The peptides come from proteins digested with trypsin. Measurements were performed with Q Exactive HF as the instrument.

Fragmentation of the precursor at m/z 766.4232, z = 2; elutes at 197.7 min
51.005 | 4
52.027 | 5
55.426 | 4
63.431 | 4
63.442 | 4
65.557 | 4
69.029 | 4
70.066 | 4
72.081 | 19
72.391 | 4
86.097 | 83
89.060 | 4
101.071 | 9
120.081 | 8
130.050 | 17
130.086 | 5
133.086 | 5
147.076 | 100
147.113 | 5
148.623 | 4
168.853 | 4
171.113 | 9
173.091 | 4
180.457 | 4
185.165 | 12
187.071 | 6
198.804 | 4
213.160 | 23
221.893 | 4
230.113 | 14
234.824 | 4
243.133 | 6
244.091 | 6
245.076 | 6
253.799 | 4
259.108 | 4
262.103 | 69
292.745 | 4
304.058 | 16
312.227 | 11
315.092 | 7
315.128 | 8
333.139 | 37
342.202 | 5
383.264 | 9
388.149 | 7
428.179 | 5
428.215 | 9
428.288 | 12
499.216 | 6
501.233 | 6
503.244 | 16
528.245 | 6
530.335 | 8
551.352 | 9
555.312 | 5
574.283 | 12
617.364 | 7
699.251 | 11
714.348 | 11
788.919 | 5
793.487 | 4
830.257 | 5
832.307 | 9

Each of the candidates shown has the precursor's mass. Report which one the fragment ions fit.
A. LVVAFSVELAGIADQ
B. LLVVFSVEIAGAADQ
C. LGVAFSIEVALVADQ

Candidate A: LVVAFSVELAGIADQ. Matched b and y ions by option: 10 for A, 3 for B and 4 for C.

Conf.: 0.99
Annotation: 147.076: y1, 262.103: y2, 333.139: y3, 503.244: y5, 574.283: y6, 213.160: b2, 312.227: b3, 383.264: b4, 530.335: b5, 617.364: b6, 130.050: y1-NH3, 244.091: y2-H2O, 245.076: y2-NH3, 315.128: y3-H2O, 428.215: y4-H2O, 185.165: a2, 171.113: int VA, 187.071: int AD, 243.133: int EL, 342.202: int VEL, 72.081: immonium V, 86.097: immonium L/I, 101.071: immonium Q, 120.081: immonium F